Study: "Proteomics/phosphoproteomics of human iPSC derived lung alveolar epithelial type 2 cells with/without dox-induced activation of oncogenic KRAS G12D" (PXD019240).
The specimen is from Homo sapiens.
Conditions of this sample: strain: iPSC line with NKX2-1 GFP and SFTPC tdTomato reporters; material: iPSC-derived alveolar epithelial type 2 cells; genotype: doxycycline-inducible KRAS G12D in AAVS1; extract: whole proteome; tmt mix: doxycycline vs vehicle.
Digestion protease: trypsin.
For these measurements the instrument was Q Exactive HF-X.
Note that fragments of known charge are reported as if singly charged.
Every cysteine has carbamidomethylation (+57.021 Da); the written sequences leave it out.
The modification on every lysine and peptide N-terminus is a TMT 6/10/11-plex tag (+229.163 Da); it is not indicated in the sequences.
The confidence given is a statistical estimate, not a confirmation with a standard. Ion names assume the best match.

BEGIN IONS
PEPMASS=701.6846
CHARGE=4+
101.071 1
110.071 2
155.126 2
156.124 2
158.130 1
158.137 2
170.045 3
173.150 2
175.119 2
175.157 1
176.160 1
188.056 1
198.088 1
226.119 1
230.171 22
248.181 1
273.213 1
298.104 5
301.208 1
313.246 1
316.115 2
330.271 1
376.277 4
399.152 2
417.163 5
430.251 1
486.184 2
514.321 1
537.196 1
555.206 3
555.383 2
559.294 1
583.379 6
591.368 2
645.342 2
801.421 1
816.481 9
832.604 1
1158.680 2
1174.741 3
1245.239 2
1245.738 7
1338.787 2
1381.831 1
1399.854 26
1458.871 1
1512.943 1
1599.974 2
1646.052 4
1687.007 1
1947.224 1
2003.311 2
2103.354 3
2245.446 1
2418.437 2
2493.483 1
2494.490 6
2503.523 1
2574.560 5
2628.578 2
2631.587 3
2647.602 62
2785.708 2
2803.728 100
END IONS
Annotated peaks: 376.277 [y1 +K] | 832.604 [y3 +KV] | 1646.052 [y8] | 2003.311 [y9 +K] | 2245.446 [y11 +LE] | 2503.523 [y13 +EE] | 301.208 [b1 +A] | 430.251 [b2 +E] | 559.294 [b3 +E] | 801.421 [b5 +LE] | 1158.680 [b6 +K] | 273.213 [a1] | 2803.728 [p] | 230.171 [tag ion]
Call: AEELEKPKETEKVK (prob. 0.90)
Modified residues: only the fixed ones; Elemental formula: C112[13C]20H224N23[15N]5O36; Theoretical neutral mass: 2802.7081 Da; Cleavages seen: 7 of 13